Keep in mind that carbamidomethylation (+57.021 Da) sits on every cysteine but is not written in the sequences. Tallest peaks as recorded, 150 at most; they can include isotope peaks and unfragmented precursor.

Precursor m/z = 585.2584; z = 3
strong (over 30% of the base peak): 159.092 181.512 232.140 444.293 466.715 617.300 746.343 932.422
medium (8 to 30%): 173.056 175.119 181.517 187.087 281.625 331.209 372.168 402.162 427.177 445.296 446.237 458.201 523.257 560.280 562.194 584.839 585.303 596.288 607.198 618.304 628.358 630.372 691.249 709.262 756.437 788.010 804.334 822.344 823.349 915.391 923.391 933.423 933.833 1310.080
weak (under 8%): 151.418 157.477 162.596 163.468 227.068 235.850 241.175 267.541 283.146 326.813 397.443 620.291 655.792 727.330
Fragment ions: 175.119 y1 | 232.140 y2 | 331.209 y3 | 446.237 y4 | 560.280 y5 | 617.300 y6 | 746.343 y7 | 932.422 y8 | 466.715 y8^2 | 523.257 y9^2 | 727.330 y12^2 | 173.056 b2 | 402.162 b4 | 562.194 b5 | 709.262 b6 | 822.344 b7 | 915.391 y8-NH3 | 458.201 y8-NH3^2 | 691.249 b6-H2O | 804.334 b7-H2O | 159.092 immonium W | 618.304 y6 M+1 | 823.349 b7 M+1 | 933.423 y8 M+1
Potential peptides:
1. GDQTCFIWEGNDVGR (99%)
Modifications: only the fixed ones
Precursor mass error: +0.4 ppm
From protein: acetate--CoA ligase (CHLRE_01g055408v5, A8JCQ8)
Protein positions: 136-150

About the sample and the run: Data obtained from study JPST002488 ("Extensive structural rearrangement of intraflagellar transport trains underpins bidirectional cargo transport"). The sample analysed here came from Chlamydomonas reinhardtii. Deciliated cilia cross-linked in situ with 1 mM DSSO, acetone precipitated, reduced, alkylated, digested with trypsin/LysC, C18 desalted, fractionated by Superdex 30 size exclusion chromatography; Orbitrap Eclipse LC-MS with FAIMS at several compensation voltages. Sample conditions: strain: CC-4422 (dhc1b-3, mt+); genotype: dhc1b-3 temperature-sensitive dynein-2 heavy chain mutant; material: cilia; treatment: 34 °C for 10 hours, in situ DSSO cross-linking; medium: Tris-acetate-phosphate (TAP); extract: DSSO cross-linked peptides, size exclusion chromatography fraction; fraction: SEC B12. The digestion used trypsin. The instrument in this experiment was Orbitrap Eclipse.